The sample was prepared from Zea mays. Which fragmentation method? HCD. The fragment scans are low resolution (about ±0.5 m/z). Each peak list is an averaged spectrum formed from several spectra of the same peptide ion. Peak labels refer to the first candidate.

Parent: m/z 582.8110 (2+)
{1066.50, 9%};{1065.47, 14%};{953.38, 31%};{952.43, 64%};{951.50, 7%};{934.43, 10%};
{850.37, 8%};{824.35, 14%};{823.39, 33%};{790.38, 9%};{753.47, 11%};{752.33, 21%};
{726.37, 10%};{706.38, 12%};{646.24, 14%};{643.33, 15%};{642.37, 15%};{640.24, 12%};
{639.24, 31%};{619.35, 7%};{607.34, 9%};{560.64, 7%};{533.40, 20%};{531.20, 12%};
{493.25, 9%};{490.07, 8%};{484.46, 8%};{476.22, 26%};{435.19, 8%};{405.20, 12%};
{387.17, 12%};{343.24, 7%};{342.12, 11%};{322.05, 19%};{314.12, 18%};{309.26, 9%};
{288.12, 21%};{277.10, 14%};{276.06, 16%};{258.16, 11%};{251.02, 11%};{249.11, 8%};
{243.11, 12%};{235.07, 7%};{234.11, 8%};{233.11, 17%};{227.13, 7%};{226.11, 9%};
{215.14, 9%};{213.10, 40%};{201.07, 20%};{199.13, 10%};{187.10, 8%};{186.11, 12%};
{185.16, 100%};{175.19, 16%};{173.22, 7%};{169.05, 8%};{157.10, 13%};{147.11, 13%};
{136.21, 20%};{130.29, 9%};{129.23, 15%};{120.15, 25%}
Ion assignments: 147.11 y1, 185.16 a2, 213.10 b2, 276.06 y2, 314.12 a3, 342.12 b3, 387.17 y3-H2O, 405.20 y3, 476.22 y4, 533.40 y9 2+, 639.24 y5, 640.24 y5 iso1, 752.33 y6, 753.47 y6 iso1, 823.39 y7, 824.35 y7 iso1, 934.43 y8-H2O, 952.43 y8, 953.38 y8 iso1, 1065.47 y9, 1066.50 y9 iso1
Proposed peptide: VLEALYAEEK, probability 0.99
Mods: none | Chemical formula: C53H85N11O18 | Calculated mass: 1163.6074 Da | Explained intensity: 51% | Cleavages seen: 9 of 9 | Residues the ladder does not order: none